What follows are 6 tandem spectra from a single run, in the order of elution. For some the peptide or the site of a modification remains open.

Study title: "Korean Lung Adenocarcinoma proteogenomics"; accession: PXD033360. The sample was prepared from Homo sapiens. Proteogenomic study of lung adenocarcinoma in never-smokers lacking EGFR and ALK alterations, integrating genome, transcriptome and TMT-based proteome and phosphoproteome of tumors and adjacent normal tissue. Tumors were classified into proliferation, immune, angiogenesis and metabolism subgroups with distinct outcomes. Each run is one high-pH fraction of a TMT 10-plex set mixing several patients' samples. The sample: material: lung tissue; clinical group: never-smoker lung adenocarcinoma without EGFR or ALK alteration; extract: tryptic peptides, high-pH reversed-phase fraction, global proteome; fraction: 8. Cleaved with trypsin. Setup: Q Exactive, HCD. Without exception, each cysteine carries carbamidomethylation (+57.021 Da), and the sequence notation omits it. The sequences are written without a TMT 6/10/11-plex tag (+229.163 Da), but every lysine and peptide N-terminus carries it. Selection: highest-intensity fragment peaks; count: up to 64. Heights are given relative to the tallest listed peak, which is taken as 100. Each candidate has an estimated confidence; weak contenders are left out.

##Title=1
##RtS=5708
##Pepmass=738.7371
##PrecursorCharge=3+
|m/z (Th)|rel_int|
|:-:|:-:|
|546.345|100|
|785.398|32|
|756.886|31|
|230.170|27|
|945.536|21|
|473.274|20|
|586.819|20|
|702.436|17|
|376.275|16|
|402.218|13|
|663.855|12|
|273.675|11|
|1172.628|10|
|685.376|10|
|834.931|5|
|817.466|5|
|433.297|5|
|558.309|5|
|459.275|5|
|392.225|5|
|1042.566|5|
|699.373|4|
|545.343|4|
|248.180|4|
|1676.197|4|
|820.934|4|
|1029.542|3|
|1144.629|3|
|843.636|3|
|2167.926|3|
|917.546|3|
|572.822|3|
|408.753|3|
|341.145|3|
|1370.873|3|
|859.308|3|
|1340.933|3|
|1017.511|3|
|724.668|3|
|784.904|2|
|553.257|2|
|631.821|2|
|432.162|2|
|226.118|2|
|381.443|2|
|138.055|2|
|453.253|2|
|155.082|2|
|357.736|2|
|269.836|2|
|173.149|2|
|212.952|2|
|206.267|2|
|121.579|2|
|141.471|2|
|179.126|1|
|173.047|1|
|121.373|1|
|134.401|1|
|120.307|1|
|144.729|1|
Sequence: GDKGEP[+15.9949]GGPGADGVP[+15.9949]GK [75%]
Interpreted peaks: internal-GP (155.082), internal-PGA (226.118), intact tag (230.170), y3++ (273.675), internal-PGAD (341.145), y1+ (376.275), b2+ (402.218), b4++ (408.753), y2+ (433.297), b5++ (473.274), y3+ (546.345), b7++ (558.309), b8++ (586.819), b10++ (663.855), b11++ (699.373), y5+ (702.436), b12++ (756.886), b13++ (785.398), y6+ (817.466), b14++ (834.931), a5+ (917.546), b5+ (945.536), y9+ (1042.566), a8+ (1144.629), b8+ (1172.628)

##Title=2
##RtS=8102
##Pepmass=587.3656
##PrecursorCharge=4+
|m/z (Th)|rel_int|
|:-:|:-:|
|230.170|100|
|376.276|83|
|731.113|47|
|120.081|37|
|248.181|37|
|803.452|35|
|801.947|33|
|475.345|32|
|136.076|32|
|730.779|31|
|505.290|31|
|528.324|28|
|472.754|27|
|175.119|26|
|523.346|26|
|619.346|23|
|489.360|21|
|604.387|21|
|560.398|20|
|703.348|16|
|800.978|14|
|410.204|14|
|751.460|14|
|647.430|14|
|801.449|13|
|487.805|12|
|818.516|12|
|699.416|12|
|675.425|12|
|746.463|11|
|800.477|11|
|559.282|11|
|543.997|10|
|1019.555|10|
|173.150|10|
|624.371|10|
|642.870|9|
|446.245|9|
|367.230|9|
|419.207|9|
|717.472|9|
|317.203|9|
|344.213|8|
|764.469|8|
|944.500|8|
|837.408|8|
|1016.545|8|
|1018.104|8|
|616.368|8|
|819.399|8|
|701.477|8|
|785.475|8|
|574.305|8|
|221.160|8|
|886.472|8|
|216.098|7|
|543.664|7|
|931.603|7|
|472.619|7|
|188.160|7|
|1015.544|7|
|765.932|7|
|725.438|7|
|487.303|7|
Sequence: SIRNEDKILTIEVK via the M+1 peak [99%]
Interpreted peaks: intact tag (230.170), b1+ (317.203), y1+ (376.276), b6++ (472.754), y2+ (475.345), b10+++ (543.664), b10+++ 13C (543.997), y3+ (604.387), b12+++ (624.371), b7-NH3++ (642.870), b8-NH3++ (699.416), y8++ (701.477), y4+ (717.472), b9++ (764.469), y5+ (818.516), y6+ (931.603), b6+ (944.500)

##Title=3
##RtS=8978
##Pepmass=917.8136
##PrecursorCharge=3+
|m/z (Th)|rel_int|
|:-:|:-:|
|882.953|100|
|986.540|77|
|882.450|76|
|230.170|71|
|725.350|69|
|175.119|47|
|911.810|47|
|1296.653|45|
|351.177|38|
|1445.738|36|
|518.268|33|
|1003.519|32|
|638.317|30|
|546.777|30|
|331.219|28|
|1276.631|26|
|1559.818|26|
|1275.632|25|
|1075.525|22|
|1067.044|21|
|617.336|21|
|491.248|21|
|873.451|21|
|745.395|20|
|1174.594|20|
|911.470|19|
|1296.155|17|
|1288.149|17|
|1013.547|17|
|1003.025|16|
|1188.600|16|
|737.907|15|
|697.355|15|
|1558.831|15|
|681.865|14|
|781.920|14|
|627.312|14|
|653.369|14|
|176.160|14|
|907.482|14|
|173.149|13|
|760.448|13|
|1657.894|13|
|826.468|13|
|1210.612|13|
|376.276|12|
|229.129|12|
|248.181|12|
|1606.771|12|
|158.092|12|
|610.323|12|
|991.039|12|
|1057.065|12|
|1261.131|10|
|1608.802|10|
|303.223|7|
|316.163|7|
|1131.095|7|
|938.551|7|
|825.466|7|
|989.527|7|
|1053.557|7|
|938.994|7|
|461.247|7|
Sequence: TCFSPNRVIGLSSDLQQVGGASAR via the M+2 peak [99%]
Interpreted peaks: y1-NH3+ (158.092), y1+ (175.119), y2-NH3+ (229.129), intact tag (230.170), a1+ (303.223), y3-NH3+ (316.163), b1+ (331.219), y5+ (461.247), b2+ (491.248), y6+ (518.268), b7++ (546.777), a3+ (610.323), y7+ (617.336), b3+ (638.317), a4+ (697.355), b4+ (725.350), b11++ (737.907), y8+ (745.395), y9+ (873.451), b14++ (882.450), b14++ 13C (882.953), precursor-NH3+++ (911.470), precursor-NH3+++ 13C (911.810), b15++ (938.994), y10+ (986.540), b16++ (1003.025), b16++ 13C (1003.519), b17++ (1067.044), b7-NH3+ (1075.525), b8-NH3+ (1174.594), y12+ (1188.600), y13+ (1275.632), y13+ 13C (1276.631), b23++ (1288.149), y15+ (1445.738), y16+ (1558.831), y17+ (1657.894)

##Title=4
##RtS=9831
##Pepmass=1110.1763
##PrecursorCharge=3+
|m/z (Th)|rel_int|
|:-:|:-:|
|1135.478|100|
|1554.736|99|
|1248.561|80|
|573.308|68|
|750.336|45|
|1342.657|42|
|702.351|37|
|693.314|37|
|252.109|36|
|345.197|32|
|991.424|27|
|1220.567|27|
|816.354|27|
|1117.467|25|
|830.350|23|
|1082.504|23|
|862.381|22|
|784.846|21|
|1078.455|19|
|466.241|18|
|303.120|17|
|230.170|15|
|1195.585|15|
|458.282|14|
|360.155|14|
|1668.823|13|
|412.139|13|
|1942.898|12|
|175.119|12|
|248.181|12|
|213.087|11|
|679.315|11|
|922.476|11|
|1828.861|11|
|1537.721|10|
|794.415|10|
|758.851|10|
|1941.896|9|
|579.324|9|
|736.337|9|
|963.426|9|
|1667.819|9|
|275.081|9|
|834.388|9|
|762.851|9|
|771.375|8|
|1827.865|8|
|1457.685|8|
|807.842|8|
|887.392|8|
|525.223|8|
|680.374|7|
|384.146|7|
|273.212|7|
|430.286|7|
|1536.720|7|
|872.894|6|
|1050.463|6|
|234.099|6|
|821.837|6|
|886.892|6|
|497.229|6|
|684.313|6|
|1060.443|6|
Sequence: DIDECESGIHNCLPDFICQNTLGSFR via the M+2 peak [99%]
Interpreted peaks: y1+ (175.119), internal-PD (213.087), intact tag (230.170), internal-HN (252.109), internal-NC (275.081), b1+ (345.197), internal-PDF (360.155), internal-HNC (412.139), a2+ (430.286), b2+ (458.282), y4+ (466.241), internal-IHNC (525.223), b3+ (573.308), y5+ (579.324), y6+ (680.374), b10-H2O++ (684.313), b10++ (693.314), b4+ (702.351), b11++ (750.336), y7+ (794.415), b12-NH3++ (821.837), b12++ (830.350), a5+ (834.388), b5+ (862.381), b13++ (886.892), b13++ 13C (887.392), y8+ (922.476), a6+ (963.426), b6+ (991.424), a7+ (1050.463), b7-H2O+ (1060.443), b7+ (1078.455), y9+ (1082.504), b8-H2O+ (1117.467), b8+ (1135.478), y10+ (1195.585), a9+ (1220.567), b9+ (1248.561), y11+ (1342.657), y12+ (1457.685), y13-H2O+ (1536.720), y13-NH3+ (1537.721), y13+ (1554.736), y14+ (1667.819), y14+ 13C (1668.823), y15+ (1827.865), y15+ 13C (1828.861), y16+ (1941.896), y16+ 13C (1942.898)

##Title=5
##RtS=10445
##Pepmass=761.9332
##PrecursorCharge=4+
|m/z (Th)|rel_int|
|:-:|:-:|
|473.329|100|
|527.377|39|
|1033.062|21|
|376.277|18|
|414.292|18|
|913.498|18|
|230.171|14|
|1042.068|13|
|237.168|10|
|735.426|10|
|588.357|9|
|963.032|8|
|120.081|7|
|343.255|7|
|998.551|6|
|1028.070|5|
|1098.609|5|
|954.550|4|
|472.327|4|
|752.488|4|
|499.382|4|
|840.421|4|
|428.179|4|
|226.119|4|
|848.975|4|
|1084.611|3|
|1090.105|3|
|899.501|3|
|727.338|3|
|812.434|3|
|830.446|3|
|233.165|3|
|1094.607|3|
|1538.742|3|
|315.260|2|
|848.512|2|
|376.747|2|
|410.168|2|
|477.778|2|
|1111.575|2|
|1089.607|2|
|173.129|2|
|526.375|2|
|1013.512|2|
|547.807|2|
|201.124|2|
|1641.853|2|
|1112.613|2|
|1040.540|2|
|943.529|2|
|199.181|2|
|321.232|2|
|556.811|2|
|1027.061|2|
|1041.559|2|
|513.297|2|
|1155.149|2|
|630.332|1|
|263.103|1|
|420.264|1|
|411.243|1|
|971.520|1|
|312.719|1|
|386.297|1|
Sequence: LALPQSDASLLSRDEVASLLFDPK via the M+1 peak [99%]
Interpreted peaks: Imm-F (120.081), internal-SL-CO (173.129), internal-SL (201.124), internal-PQ (226.119), intact tag (230.171), y2++ (237.168), internal-FD (263.103), a1+ (315.260), b1+ (343.255), y1+ (376.277), a2+ (386.297), b2+ (414.292), internal-PQSD (428.179), y2+ (473.329), a3+ (499.382), b3+ (527.377), y3+ (588.357), y4+ (735.426), b5+ (752.488), y5+ (848.512), b14++ (848.975), b15++ (913.498), b7+ (954.550), b16++ (963.032), b17++ (998.551), b18-H2O++ (1033.062), b18++ (1042.068), b19-H2O++ (1089.607), b19-NH3++ (1090.105), b9-H2O+ (1094.607), b19++ (1098.609), b9+ (1112.613), b20++ (1155.149)

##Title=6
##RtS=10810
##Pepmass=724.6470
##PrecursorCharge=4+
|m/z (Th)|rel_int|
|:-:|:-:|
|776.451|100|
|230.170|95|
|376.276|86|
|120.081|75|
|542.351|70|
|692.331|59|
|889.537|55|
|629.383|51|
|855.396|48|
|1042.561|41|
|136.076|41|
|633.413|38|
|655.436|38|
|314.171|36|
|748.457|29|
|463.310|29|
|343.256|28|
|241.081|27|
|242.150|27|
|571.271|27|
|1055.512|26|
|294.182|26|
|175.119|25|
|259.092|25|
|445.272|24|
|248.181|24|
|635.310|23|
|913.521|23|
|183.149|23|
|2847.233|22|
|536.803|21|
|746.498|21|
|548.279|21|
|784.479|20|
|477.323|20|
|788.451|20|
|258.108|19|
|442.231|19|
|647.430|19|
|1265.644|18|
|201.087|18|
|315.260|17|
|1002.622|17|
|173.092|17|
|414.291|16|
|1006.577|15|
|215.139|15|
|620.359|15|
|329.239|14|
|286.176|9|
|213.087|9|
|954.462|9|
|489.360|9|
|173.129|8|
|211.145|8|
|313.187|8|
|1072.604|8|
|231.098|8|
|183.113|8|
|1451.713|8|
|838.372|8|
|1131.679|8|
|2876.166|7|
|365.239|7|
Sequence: VVSNFILQALQGEPLTVYGSGSQTR via the M+2 peak [95%]
Interpreted peaks: Imm-F (120.081), Imm-Y (136.076), y1+ (175.119), intact tag (230.170), internal-LQA (313.187), b1+ (329.239), y5+ (548.279), b4+ (629.383), y6+ (635.310), y7+ (692.331), a5+ (748.457), b5+ (776.451), y8-NH3+ (838.372), y8+ (855.396), b6+ (889.537), y9+ (954.462), b7+ (1002.622), y10+ (1055.512), y12+ (1265.644), y14+ (1451.713)